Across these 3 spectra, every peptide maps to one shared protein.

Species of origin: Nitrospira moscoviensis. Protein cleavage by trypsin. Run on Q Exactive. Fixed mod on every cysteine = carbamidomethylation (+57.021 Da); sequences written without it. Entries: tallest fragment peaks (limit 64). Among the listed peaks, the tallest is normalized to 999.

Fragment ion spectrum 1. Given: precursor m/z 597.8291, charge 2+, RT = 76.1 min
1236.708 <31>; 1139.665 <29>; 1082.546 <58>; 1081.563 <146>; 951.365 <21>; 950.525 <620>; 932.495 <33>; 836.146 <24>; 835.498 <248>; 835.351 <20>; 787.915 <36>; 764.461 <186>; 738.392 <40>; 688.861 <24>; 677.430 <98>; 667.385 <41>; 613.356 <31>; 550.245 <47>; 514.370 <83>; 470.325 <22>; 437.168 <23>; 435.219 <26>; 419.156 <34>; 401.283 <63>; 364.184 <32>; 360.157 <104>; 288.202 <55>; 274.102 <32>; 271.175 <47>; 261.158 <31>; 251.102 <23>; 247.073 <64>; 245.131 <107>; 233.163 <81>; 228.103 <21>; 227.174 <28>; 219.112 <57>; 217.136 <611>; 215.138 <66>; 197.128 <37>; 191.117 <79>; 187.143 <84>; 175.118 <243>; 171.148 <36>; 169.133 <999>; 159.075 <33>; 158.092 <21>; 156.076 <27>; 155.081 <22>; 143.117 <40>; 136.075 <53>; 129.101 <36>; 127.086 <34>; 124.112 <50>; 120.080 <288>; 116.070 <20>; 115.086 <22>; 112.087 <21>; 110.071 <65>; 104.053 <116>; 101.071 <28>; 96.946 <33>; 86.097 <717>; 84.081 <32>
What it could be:
1. LMDASYLILR (confidence 99%)
Peaks accounted for: immonium L/I (86.097); y8 (950.525); a2 (217.136); y7 (835.498); y1 (175.118); y6 (764.461); y9 (1081.563); immonium M (104.053); b2 (245.131); b3 (360.157); y5 (677.430); y4 (514.370); internal MD (247.073); y3 (401.283); y2 (288.202); immonium Y (136.075); y2-NH3 (271.175); internal AS (159.075); internal SYL (364.184); internal DAS (274.102); internal LI (227.174); internal ASYL (435.219); internal SY (251.102); immonium R-NH3 (112.087); y1-NH3 (158.092)

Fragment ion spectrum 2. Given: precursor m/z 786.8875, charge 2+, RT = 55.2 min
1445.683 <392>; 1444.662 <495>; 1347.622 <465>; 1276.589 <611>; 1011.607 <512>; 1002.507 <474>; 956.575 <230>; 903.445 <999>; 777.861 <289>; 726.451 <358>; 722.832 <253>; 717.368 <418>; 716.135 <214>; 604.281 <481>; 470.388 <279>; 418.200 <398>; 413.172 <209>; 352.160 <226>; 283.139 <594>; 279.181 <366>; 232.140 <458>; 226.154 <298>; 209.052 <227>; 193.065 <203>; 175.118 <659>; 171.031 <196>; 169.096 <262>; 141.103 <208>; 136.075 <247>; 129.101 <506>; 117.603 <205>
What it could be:
1. KPANCVWLWGEGR (confidence 99%)
Peaks accounted for: y7 (903.445); y1 (175.118); y10 (1276.589); internal PAN (283.139); y12 (1444.662); y5 (604.281); y8 (1002.507); y11 (1347.622); y2 (232.140); y6 (717.368); y4 (418.200); b3-H2O (279.181); b2 (226.154); internal PA (169.096); y12^2 (722.832); internal PA-CO (141.103)

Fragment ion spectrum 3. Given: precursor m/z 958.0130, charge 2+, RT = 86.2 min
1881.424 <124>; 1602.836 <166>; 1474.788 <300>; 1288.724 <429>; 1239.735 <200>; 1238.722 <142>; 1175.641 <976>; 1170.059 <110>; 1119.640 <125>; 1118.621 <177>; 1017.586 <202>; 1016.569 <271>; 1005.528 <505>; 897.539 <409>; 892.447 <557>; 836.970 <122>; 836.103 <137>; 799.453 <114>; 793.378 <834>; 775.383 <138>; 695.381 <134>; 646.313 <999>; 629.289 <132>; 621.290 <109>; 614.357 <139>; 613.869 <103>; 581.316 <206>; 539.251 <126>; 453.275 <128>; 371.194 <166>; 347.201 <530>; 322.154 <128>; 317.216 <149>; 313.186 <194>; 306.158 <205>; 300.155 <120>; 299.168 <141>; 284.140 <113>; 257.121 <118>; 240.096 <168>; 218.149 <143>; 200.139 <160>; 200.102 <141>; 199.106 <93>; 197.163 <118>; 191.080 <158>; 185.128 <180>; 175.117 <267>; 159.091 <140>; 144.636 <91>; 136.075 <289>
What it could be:
1. LAQQGELGLLVFPSDATR (confidence 99%)
Peaks accounted for: y6 (646.313); y11 (1175.641); y7 (793.378); y8 (892.447); y3 (347.201); y9 (1005.528); y12 (1288.724); y14 (1474.788); y1 (175.117); b3 (313.186); b2 (185.128); y10 (1118.621); y15 (1602.836); internal AQ (200.102); y7-H2O (775.383); y6-NH3 (629.289); internal GEL (300.155); internal QQ (257.121)
Likely co-fragmented peptide: KISSMKDLLPILEQVAK [z=2] - y2 (218.149); y3 (317.216); y8 (897.539); b9 (1016.569); y11 (1238.722)

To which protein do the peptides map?
Putative 2,3-bisphosphoglycerate-independent phosphoglycerate mutase (apgM, A0A0K2GIS0).

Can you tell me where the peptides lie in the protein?
LAQQGELGLLVFPSDATR (36-53), LMDASYLILR (200-209), KPANCVWLWGEGR (223-235).

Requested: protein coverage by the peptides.
They cover 41 of 403 residues (10%).